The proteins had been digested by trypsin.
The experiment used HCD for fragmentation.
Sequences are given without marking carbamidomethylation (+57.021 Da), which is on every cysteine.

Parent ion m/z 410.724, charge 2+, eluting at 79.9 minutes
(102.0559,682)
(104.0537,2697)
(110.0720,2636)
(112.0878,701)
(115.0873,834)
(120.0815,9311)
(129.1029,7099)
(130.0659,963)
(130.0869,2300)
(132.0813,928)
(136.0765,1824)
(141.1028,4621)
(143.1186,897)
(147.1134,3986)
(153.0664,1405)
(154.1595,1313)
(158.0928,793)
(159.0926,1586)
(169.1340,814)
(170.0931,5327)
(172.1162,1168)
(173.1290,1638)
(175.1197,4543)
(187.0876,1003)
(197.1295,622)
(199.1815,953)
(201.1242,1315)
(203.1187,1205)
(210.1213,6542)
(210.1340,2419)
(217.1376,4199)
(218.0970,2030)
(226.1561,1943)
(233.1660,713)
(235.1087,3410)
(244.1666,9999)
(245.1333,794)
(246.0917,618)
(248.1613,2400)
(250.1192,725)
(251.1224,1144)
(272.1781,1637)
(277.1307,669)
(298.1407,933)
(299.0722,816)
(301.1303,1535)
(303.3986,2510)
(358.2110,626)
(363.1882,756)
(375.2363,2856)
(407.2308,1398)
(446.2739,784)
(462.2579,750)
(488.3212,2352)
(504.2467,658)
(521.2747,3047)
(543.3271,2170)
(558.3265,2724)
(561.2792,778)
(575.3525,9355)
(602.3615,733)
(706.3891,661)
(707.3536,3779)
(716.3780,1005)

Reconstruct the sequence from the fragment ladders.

The 2+ precursor ion, m/z 410.724, has neutral mass 819.433 Da.

Beginning at water plus a proton (19.018), read the y ions from the C-terminus:
y1 175.1197: +156.1019 = R
y3 375.2363: +200.1166 = a gap (could be L/I + S, or T + V, in either order)
y4 488.3212: +113.0849 = L/I
y5 575.3525: +87.0313 = S
y6 706.3891: +131.0366 = M
From the last y ion to the whole peptide (MH+): 114.05 = N

So far the sequence reads NMSL<200.1166>R, with masses in place of the unread parts. L = Leu or Ile.

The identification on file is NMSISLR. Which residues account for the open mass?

200.1166: SL, 200.116 by calculation
The whole peptide comes to 819.427 Da, against 819.433 measured.

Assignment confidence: 99%
Fragment assignments: 575.3525 (y5) | 175.1197 (y1) | 375.2363 (y3) | 558.3265 (y5-NH3) | 104.0537 (imm(M)) | 488.3212 (y4) | 218.0970 (a2) | 158.0928 (y1-NH3) | 112.0878 (imm(R-NH3)) | 706.3891 (y6) | 358.2110 (y3-NH3) | 246.0917 (b2)